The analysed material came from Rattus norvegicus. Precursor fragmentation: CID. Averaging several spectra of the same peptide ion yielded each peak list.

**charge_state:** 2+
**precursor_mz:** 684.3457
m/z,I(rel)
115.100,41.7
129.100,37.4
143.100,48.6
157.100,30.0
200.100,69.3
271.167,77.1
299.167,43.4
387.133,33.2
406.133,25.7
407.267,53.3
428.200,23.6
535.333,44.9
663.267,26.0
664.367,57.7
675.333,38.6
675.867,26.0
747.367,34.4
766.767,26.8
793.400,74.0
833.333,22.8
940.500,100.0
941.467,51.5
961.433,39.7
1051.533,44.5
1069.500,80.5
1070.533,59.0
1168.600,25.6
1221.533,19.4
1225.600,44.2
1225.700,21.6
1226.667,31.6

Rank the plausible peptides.
AAGVEFEEQFLK (confident)

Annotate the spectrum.
y7	940.50
y8	1069.50
y6	793.40
b3	200.10
y5	664.37
y3	407.27
y4	535.33
y8-H2O	1051.53
y10	1225.60
b4	299.17
b9	961.43
precursor-H2O^2	675.33
y1-H2O	129.10
y9	1168.60
b5	428.20
b8	833.33
b11	1221.53